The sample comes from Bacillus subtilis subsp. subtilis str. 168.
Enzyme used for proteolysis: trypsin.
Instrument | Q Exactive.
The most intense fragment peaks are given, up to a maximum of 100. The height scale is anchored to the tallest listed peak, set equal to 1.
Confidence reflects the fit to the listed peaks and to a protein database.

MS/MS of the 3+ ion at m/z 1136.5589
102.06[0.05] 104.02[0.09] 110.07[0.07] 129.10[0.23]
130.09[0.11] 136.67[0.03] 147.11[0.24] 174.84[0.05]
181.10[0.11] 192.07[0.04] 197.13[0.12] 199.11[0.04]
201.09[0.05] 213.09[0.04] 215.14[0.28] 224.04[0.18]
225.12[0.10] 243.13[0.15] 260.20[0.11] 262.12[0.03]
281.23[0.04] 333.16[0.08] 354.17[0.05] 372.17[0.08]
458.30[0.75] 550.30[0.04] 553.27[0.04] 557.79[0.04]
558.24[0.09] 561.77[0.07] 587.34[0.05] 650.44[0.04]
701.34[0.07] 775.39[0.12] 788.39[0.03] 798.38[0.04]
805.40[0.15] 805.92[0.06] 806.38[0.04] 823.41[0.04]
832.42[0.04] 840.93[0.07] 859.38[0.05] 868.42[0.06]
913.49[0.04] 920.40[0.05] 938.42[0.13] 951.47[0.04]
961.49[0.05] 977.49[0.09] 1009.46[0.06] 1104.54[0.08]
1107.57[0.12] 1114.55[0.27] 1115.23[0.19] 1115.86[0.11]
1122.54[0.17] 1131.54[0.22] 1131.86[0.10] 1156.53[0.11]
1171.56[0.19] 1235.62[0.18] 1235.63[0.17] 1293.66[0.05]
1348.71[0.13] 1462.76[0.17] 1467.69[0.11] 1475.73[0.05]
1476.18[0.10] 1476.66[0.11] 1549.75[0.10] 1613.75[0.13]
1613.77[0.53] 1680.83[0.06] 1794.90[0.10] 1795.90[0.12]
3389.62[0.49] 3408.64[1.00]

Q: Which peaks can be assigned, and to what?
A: 147.11 (y1 +K), 260.20 (y2 +I), 458.30 (y4 +PT), 587.34 (y5 +E), 977.49 (y9), 1114.55 (y10 +H), 557.79 (y10++), 1171.56 (y11 +G), 701.34 (y13++ +MV), 1613.77 (y15 +PD), 243.13 (b2 +EI), 372.17 (b3 +E), 558.24 (b5 +AD), 938.42 (b8 +KHD), 1009.46 (b9 +A), 1122.54 (b10 +I), 561.77 (b10++), 1235.63 (b11 +I), 1348.71 (b12 +L), 1462.76 (b13 +N), 805.40 (b14++ +F), 840.93 (b15++ +A), 1794.90 (b16 +N), 129.10 (y1-H2O), 130.09 (y1-NH3), 1107.57 (y11-CH4SO), 798.38 (y15-H2O++), 225.12 (b2-H2O), 354.17 (b3-H2O), 806.38 (b7-NH3), 920.40 (b8-H2O), 1104.54 (b10-H2O), 553.27 (b10-NH3++), 832.42 (b15-NH3++), 102.06 (a1), 215.14 (a2), 1115.23 (prec-CH4SO+++), 181.10 (internal PT-H2O), 199.11 (internal PT), 201.09 (internal EA), 213.09 (internal PD), 262.12 (internal NF), 333.16 (internal NFA), 110.07 (Imm-H), 1795.90 (b16 isotope)

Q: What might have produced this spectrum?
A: EIEADKHDAIILNFANPDMVGHSGM[+15.9949]VEPTIK
Certainty: very strong, 99%

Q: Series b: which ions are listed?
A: b2, b3, b5, b8, b9, b10, b11, b12, b13, b14, b15 and b16.